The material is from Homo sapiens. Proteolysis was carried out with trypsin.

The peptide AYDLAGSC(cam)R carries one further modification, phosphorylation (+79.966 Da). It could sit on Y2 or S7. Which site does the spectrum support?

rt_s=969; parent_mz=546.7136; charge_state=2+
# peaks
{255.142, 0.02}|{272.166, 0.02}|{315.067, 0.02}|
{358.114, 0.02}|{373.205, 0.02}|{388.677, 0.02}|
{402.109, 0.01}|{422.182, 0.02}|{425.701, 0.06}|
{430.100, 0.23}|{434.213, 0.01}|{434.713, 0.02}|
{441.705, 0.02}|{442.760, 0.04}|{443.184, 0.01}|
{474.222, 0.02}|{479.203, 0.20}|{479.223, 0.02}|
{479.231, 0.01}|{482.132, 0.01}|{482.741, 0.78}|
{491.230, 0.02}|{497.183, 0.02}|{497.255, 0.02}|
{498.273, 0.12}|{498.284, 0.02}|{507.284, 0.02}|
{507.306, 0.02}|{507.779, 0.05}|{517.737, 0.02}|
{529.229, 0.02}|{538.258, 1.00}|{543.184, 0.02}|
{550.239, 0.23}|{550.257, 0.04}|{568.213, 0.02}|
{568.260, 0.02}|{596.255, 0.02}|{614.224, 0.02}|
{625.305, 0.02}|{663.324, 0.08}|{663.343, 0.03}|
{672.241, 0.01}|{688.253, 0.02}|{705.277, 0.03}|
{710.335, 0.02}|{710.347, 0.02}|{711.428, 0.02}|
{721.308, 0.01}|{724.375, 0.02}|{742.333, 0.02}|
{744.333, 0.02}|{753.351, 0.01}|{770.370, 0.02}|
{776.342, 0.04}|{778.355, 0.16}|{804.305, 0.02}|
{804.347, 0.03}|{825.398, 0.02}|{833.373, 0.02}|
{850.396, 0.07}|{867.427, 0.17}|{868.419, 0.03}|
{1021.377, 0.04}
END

The answer is Y2, corresponding to AY(ph)DLAGSC(cam)R. ion(s): b3 at 430.100, y4 at 479.203 and y5 at 550.239 | fits: Y2 | does not fit: S7.

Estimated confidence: very strong
Peak identities: a3 402.109; y3 422.182; b3 430.100; y4 479.203; b4 543.184; y5 550.239; b5 614.224; y6 663.324; y7 778.355; y8 1021.377